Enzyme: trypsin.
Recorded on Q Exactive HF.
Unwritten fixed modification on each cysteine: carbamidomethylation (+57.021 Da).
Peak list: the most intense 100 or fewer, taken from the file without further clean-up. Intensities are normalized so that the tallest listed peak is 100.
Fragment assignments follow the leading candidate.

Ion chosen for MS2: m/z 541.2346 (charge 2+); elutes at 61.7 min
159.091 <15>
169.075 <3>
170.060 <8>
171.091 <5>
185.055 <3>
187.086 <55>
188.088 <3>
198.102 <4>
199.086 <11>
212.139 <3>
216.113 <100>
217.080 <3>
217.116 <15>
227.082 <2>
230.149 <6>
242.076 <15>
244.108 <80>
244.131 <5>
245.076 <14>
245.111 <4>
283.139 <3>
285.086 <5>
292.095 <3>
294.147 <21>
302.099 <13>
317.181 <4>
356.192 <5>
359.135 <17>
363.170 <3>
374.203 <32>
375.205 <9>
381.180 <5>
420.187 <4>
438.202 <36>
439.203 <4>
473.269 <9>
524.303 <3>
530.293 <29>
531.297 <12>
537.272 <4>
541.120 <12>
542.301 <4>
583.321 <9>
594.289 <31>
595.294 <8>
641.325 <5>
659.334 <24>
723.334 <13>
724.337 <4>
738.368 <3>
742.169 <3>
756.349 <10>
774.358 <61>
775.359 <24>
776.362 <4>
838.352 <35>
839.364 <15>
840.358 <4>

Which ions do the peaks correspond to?
y2 +M(ox)K at 294.147; y3 +S at 381.180; y4 +G at 438.202; y5 +V at 537.272; y6 +G at 594.289; y7 +E at 723.334; y8 +D at 838.352; b2 +GW at 244.108; b3 +D at 359.135; y2-CH4SO at 230.149; y3-CH4SO at 317.181; y3-H2O at 363.170; y4-CH4SO at 374.203; y4-H2O at 420.187; y5-CH4SO at 473.269; y6-CH4SO at 530.293; y7-CH4SO at 659.334; y8-CH4SO at 774.358; a2 at 216.113; int DE-CO at 217.080; int VGS at 244.131; int DE at 245.076; int GSM(ox) at 292.095; int DEG at 302.099; Imm-W at 159.091; a2 isotope at 217.116; b2 isotope at 245.111; y4-CH4SO isotope at 375.205; y4 isotope at 439.203; y6-CH4SO isotope at 531.297; y6 isotope at 595.294; y7 isotope at 724.337; y8-CH4SO isotope at 775.359; y8-CH4SO 2nd isotope at 776.362

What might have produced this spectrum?
GWDEGVGSM(ox)K
How sure: very strong

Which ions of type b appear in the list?
b2 and b3.

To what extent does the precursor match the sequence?
The m/z calculates to 541.2346, so the error is 0.0 ppm.